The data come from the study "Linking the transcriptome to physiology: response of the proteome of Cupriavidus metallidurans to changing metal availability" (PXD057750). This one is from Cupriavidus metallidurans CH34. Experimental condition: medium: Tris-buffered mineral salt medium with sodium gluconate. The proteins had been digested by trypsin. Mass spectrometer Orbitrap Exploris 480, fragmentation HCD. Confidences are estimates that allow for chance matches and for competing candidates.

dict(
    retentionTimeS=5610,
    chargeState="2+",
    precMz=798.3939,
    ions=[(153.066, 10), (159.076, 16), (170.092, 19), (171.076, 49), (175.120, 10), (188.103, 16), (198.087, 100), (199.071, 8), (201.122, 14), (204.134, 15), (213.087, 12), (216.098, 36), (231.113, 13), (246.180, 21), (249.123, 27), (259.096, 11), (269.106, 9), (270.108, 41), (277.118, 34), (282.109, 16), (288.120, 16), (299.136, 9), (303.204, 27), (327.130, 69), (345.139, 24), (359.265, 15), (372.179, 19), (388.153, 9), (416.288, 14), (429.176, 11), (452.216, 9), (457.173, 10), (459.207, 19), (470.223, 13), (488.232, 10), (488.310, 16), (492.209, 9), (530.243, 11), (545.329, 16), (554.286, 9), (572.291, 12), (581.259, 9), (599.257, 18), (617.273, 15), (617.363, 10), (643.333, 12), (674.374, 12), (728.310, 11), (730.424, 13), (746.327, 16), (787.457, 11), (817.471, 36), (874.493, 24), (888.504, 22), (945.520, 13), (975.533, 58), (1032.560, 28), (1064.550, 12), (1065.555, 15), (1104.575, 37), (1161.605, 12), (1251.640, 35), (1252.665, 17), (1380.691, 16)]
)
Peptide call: [+57.0215]-GTEFESASLEEIVK - 70%
Marked peaks: 198.09 is b2-18, 327.13 is b3-18, 975.53 is y9, 270.11 is internal-ESA-18, 1104.58 is y10, 817.47 is y7, 216.10 is b2, 1251.64 is y11, 277.12 is internal-EF, 249.12 is internal-EF-28, 345.14 is b3, 888.50 is y8, 246.18 is y2, 372.18 is internal-LEE, 459.21 is internal-SLEE, 288.12 is internal-ESA, 1380.69 is y12, 188.10 is a2, 488.31 is y4, 159.08 is internal-SA, 359.27 is y3, 201.12 is internal-SL, 730.42 is y6, 492.21 is b4